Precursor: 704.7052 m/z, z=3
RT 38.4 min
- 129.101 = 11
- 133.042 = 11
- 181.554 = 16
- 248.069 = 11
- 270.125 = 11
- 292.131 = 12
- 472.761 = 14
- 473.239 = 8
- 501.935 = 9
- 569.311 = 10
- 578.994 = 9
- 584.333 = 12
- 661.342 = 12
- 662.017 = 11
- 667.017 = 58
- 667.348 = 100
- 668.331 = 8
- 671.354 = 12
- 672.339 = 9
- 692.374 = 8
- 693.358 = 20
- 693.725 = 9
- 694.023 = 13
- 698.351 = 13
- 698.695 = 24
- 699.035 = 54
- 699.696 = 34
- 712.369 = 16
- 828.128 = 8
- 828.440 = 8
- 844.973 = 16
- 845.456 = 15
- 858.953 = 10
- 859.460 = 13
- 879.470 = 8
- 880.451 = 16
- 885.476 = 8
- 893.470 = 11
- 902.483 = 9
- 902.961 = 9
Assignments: {"immonium C(cam)": 133.042, "y2": 292.131, "y16+++": 662.017, "y6": 672.339, "b10++": 692.374, "parent-H2O+++": 698.695, "parent-NH3+++": 699.035, "b11-NH3++": 712.369, "b14-NH3++": 858.953, "b14-NH3++ M+1": 859.460, "y8": 885.476, "b15-NH3++": 902.483}
Proposed sequence: QWQRNMRKVRGPPVSC[Carbamidomethyl]I
Posterior probability: 0.90
Elemental formula: C90H150N32O23S2 | Calculated monoisotopic mass: 2111.0993 Da | Precursor error: -2.6 ppm | Share of listed intensity explained: 28% | Bond coverage: 5 of 16 | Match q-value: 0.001 | Source protein: Lactotransferrin (LTF, P02788) | Protein positions: 40-56 | Neutral mass: 2111.094 Da | Order taken from the database: W2-V9, P12-S15, C16-I17

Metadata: The origin of the sample is Homo sapiens. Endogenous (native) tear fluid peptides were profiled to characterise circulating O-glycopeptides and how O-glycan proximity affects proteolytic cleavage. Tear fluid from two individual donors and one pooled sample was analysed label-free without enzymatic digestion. Recorded for this sample: material: tear fluid; extract: endogenous peptides (10 kDa filtrate). Sample preparation did not include digestion with a protease. The measurements used Orbitrap Eclipse as the mass spectrometer and HCD for fragmentation.